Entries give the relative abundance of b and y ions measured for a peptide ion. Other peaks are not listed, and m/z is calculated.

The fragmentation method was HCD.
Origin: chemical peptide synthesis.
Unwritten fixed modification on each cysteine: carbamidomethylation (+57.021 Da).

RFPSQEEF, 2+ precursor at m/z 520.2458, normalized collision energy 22
166.086	79	y1
295.129	12	y2
304.177	21	b2
308.664	2	b5²⁺
373.185	23	b6²⁺
401.230	2	b3
424.171	4	y3
437.706	32	b7²⁺
488.262	8	b4
552.230	1	y4
616.320	35	b5
736.315	9	y6
745.363	66	b6
874.405	100	b7

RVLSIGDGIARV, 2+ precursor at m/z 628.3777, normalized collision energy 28
256.177	2	b2
274.187	1	y2
345.224	1	y3
369.261	3	b3
399.727	1	b8²⁺
456.293	2	b4
515.330	100	y5
569.377	5	b5
569.838	30	b11²⁺
626.398	3	b6
630.357	2	y6
687.378	4	y7
741.425	97	b7
798.447	10	b8
800.462	2	y8
887.495	4	y9
911.531	10	b9
982.568	7	b10
1000.579	8	y10
1099.647	10	y11

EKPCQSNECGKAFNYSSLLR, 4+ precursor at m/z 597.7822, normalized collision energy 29
175.119	13	y1
201.147	3	y3²⁺
244.663	2	y4²⁺
258.145	6	b2
288.203	14	y2
369.711	2	y6²⁺
401.287	18	y3
488.319	100	y4
515.228	2	b4
575.351	97	y5
628.343	9	y11²⁺
643.287	3	b5
695.298	5	b12²⁺
708.359	26	y12²⁺
710.995	14	y18³⁺
730.319	3	b6
738.414	26	y6
768.832	3	b13²⁺
772.880	10	y13²⁺
825.854	17	b14²⁺
829.901	7	y14²⁺
844.362	5	b7
852.457	8	y7
907.385	5	b15²⁺
937.447	5	y16²⁺
973.404	3	b8
999.526	8	y8
1017.462	3	y17²⁺
1070.563	8	y9

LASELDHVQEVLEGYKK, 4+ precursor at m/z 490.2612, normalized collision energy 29
147.113	12	y1
185.128	68	b2
248.150	8	y4²⁺
272.160	4	b3
275.208	13	y2
312.671	5	y5²⁺
369.213	19	y6²⁺
401.203	3	b4
418.747	11	y7²⁺
438.271	6	y3
482.253	3	y12³⁺
483.269	4	y8²⁺
495.293	59	y4
519.947	13	y13³⁺
547.298	5	y9²⁺
561.775	17	b10²⁺
562.961	8	y14³⁺
591.972	100	y15³⁺
596.832	7	y10²⁺
604.644	1	b16³⁺
611.309	4	b11²⁺
615.651	37	y16³⁺
624.335	83	y5
665.362	24	y11²⁺
722.875	36	y12²⁺
737.419	75	y6
779.417	87	y13²⁺
836.488	15	y7
843.938	38	y14²⁺
887.455	24	y15²⁺
965.530	13	y8
993.500	2	b9
1093.589	8	y9
1122.543	6	b10
1192.657	5	y10
1221.611	4	b11

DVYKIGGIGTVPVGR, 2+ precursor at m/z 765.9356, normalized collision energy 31
175.119	6	y1
215.103	12	b2
232.140	3	y2
378.166	13	b3
428.262	23	y4
506.261	9	b4
527.330	4	y5
577.356	27	y12²⁺
619.345	26	b5
628.378	4	y6
658.888	18	y13²⁺
676.366	6	b6
685.399	25	y7
708.422	5	y14²⁺
733.388	21	b7
798.483	6	y8
846.472	3	b8
855.505	18	y9
912.526	100	y10
1025.610	56	y11
1103.609	2	b11
1153.705	8	y12
1316.769	4	y13

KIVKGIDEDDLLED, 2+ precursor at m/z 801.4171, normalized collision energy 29
134.045	13	y1
242.186	8	b2
263.087	32	y2
341.255	33	b3
376.171	24	y3
442.266	1	b8²⁺
469.350	16	b4
489.255	4	y4
499.779	8	b9²⁺
526.371	7	b5
557.293	100	b10²⁺
604.282	1	y5
613.835	75	b11²⁺
639.455	19	b6
670.377	35	b12²⁺
734.898	28	b13²⁺
754.482	15	b7
883.525	9	b8
998.552	12	b9
1113.579	43	b10
1226.663	71	b11
1261.579	3	y11
1339.747	32	b12
1360.648	3	y12

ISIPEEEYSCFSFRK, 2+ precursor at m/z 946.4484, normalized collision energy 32
147.113	2	y1
201.123	16	b2
303.214	2	y2
450.282	2	y3
537.314	7	y4
676.801	7	y10²⁺
684.383	5	y5
741.322	6	y11²⁺
789.848	100	y12²⁺
844.413	7	y6
846.390	9	y13²⁺
889.906	2	y14²⁺
931.445	18	y7
1094.509	16	y8
1223.551	12	y9
1352.594	13	y10
1481.637	8	y11
1578.689	43	y12

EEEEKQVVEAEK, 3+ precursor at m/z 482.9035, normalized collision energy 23
147.113	6	y1
238.621	2	y4²⁺
259.092	9	b2
276.155	4	y2
288.155	23	y5²⁺
337.690	5	y6²⁺
347.193	21	y3
387.169	3	b6²⁺
401.719	2	y7²⁺
436.703	2	b7²⁺
465.766	17	y8²⁺
476.235	100	y4
517.178	1	b4
530.288	14	y9²⁺
575.304	100	y5
594.809	35	y10²⁺
645.273	5	b5
659.330	7	y11²⁺
674.372	22	y6
773.331	4	b6
802.430	3	y7
872.400	3	b7

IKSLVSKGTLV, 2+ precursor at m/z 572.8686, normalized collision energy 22
118.086	3	y1
231.170	9	y2
242.186	92	b2
329.218	12	b3
389.239	3	y4
442.302	9	b4
452.279	1	y9²⁺
457.787	3	b9²⁺
514.329	79	b10²⁺
516.327	41	y10²⁺
517.334	5	y5
541.371	24	b5
604.366	31	y6
628.403	4	b6
703.435	19	y7
756.498	3	b7
816.519	12	y8
903.551	100	y9
914.567	4	b9
1027.651	2	b10

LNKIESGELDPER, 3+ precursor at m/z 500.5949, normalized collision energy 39
175.119	21	y1
201.111	8	y3²⁺
228.134	3	b2
304.162	5	y2
356.229	6	b3
401.214	100	y3
469.313	3	b4
516.241	12	y4
598.356	1	b5
629.325	8	y5
758.368	3	y6
815.389	2	y7
871.452	2	b8
902.421	2	y8
1031.464	3	y9
1144.548	2	y10

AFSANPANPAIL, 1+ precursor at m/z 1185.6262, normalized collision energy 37
219.113	93	b2
245.186	72	y2
306.145	98	b3
316.223	9	y3
377.182	21	b4
413.276	100	y4
491.225	88	b5
588.278	51	b6
659.315	56	b7
695.409	11	y7
773.358	25	b8

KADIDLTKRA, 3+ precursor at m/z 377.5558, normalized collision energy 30
200.139	5	b2
238.153	12	y4²⁺
246.156	9	y2
294.695	34	y5²⁺
315.166	11	b3
352.208	16	y6²⁺
374.251	43	y3
408.751	31	y7²⁺
428.250	9	b4
443.256	4	b8²⁺
466.264	36	y8²⁺
475.299	100	y4
501.783	49	y9²⁺
543.277	21	b5
588.383	37	y5
656.361	6	b6
703.410	58	y6
816.494	6	y7

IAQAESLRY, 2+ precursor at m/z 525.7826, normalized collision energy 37
182.081	10	y1
185.128	23	b2
313.187	10	b3
338.182	12	y2
384.224	2	b4
433.722	2	y7²⁺
451.266	11	y3
538.298	45	y4
667.341	48	y5
738.378	100	y6
866.437	60	y7
937.474	67	y8